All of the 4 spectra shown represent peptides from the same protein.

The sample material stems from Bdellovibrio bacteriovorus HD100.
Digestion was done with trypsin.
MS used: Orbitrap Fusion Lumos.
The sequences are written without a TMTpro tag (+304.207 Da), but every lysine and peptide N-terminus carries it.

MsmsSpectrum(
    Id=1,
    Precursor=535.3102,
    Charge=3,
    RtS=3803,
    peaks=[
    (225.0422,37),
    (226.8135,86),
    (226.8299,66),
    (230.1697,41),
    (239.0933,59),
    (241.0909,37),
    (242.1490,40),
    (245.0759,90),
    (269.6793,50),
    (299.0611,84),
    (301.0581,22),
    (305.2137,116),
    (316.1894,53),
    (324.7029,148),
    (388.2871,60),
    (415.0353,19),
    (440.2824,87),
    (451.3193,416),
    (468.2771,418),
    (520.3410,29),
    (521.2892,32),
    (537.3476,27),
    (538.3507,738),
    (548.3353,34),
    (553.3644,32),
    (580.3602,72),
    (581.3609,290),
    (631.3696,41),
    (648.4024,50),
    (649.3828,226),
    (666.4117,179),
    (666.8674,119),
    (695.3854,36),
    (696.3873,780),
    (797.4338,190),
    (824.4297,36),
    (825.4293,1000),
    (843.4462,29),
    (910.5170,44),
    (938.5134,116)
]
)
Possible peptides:
- YIDELQSK (99%)
Identified fragments: 451.3193 y1 | 538.3507 y2 | 269.6793 y2^2 | 666.4117 y3 | 468.2771 b1 | 581.3609 b2 | 696.3873 b3 | 825.4293 b4 | 938.5134 b5 | 520.3410 y2-H2O | 648.4024 y3-H2O | 649.3828 y3-NH3 | 324.7029 y3-H2O^2 | 440.2824 a1 | 553.3644 a2 | 797.4338 a4 | 910.5170 a5 | 242.1490 int LQ | 245.0759 int DE | 305.2137 tag ion

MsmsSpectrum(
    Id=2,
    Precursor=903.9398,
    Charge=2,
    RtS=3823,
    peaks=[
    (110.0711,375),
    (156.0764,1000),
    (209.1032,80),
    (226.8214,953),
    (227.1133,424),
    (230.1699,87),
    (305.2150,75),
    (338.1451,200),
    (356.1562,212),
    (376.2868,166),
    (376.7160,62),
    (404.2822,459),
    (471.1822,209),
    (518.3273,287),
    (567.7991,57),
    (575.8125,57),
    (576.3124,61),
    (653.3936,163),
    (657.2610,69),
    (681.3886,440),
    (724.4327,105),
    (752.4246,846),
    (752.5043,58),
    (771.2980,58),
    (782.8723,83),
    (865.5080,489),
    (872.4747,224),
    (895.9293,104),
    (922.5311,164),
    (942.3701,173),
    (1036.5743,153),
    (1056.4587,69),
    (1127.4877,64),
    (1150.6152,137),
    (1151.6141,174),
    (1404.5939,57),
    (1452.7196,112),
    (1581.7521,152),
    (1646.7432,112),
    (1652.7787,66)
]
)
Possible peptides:
- VNYAIGNNWDEAH (99%)
Identified fragments: 156.0764 y1 | 227.1133 y2 | 356.1562 y3 | 471.1822 y4 | 657.2610 y5 | 771.2980 y6 | 942.3701 y8 | 404.2822 b1 | 518.3273 b2 | 681.3886 b3 | 752.4246 b4 | 865.5080 b5 | 922.5311 b6 | 1036.5743 b7 | 1150.6152 b8 | 209.1032 y2-H2O | 338.1451 y3-H2O | 376.2868 a1 | 653.3936 a3 | 724.4327 a4 | 110.0711 imm H | 305.2150 tag ion | 1151.6141 b8 iso1

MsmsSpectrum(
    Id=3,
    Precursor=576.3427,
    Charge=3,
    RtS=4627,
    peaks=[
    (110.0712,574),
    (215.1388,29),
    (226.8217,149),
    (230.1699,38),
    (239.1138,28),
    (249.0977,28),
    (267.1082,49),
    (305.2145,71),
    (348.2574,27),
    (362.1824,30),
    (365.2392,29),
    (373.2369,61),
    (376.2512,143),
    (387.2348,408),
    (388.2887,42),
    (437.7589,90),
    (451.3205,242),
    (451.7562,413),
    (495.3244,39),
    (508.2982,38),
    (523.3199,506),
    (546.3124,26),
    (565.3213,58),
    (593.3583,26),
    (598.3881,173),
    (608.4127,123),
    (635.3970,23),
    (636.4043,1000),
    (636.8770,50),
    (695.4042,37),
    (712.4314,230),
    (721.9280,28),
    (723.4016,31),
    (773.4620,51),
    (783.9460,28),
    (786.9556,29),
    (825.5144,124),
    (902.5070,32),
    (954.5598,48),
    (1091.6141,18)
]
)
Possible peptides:
- AFLHELNFK (99%)
Identified fragments: 451.3205 y1 | 598.3881 y2 | 712.4314 y3 | 825.5144 y4 | 954.5598 y5 | 1091.6141 y6 | 546.3124 y6^2 | 376.2512 b1 | 523.3199 b2 | 636.4043 b3 | 773.4620 b4 | 387.2348 b4^2 | 902.5070 b5 | 451.7562 b5^2 | 508.2982 b6^2 | 565.3213 b7^2 | 695.4042 y3-NH3 | 348.2574 a1 | 495.3244 a2 | 608.4127 a3 | 239.1138 int HE-CO | 249.0977 int HE-H2O | 267.1082 int HE | 110.0712 imm H | 305.2145 tag ion

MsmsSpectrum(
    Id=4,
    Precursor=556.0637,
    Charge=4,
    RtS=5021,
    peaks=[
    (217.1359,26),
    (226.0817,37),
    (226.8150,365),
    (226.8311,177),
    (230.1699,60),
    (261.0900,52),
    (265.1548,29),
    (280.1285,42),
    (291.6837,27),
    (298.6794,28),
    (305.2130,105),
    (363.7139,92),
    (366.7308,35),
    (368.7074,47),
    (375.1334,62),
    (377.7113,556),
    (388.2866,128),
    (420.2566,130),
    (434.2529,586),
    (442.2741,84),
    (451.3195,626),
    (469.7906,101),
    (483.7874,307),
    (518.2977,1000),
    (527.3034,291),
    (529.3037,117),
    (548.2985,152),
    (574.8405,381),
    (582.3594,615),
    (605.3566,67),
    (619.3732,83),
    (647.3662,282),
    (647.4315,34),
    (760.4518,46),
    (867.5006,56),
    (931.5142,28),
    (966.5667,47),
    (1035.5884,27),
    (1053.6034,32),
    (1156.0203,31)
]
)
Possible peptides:
- HSPQLVSIMENVMK (99%)
Identified fragments: 451.3195 y1 | 582.3594 y2 | 291.6837 y2^2 | 442.2741 b1 | 529.3037 b2 | 265.1548 b2^2 | 377.7113 b4^2 | 867.5006 b5 | 434.2529 b5^2 | 966.5667 b6 | 483.7874 b6^2 | 1053.6034 b7 | 527.3034 b7^2 | 368.7074 b4-H2O^2 | 1035.5884 b7-H2O | 518.2977 b7-H2O^2 | 574.8405 b8-H2O^2 | 261.0900 int ME | 375.1334 int MEN | 305.2130 tag ion

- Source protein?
  DNA polymerase I (polA, Q6MPP6).

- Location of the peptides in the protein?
  AFLHELNFK (266-274), YIDELQSK (764-771), HSPQLVSIMENVMK (831-844), VNYAIGNNWDEAH (851-863).

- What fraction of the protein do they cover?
  44 of 863 residues (5%).